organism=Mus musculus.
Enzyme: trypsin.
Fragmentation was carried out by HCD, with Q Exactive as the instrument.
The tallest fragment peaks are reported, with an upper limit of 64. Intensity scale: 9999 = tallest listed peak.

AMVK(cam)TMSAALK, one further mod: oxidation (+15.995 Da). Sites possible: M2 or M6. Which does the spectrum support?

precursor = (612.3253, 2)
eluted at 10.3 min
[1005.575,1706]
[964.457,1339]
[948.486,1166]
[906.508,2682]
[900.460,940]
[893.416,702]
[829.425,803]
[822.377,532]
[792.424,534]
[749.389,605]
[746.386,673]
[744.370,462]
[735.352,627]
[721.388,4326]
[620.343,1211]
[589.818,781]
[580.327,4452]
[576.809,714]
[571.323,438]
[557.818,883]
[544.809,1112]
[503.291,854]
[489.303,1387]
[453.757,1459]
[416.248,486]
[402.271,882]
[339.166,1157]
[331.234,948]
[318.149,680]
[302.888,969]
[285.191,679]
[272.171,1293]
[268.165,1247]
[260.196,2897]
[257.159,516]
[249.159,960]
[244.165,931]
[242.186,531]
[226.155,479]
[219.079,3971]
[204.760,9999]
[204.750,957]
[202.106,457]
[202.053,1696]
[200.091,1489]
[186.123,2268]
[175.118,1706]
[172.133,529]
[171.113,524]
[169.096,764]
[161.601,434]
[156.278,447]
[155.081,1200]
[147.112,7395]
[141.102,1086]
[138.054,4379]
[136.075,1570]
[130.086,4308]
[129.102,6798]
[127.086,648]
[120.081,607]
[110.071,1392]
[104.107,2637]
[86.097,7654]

The ion evidence from b2 at 219.079, y7 at 721.388 and y8 at 906.508 matches a modified M2 and not a modification on M6. The position is M2, as in AM(ox)VK(cam)TMSAALK.

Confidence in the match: high, 90%
Ion assignments: 86.097 imm. L/I; 129.102 y1-18; 130.086 y1-17; 147.112 y1; 155.081 b2-64; 219.079 b2; 242.186 y2-18; 260.196 y2; 285.191 int(VK(cam)); 318.149 b3; 331.234 y3; 402.271 y4; 453.757 y8(2+); 489.303 y5; 503.291 y9(2+); 544.809 y10-64(2+); 576.809 y10(2+); 580.327 precursor-64(2+); 620.343 y6; 721.388 y7; 735.352 b6; 822.377 b7; 829.425 b8-64; 893.416 b8; 900.460 b9-64; 906.508 y8; 964.457 b9; 1005.575 y9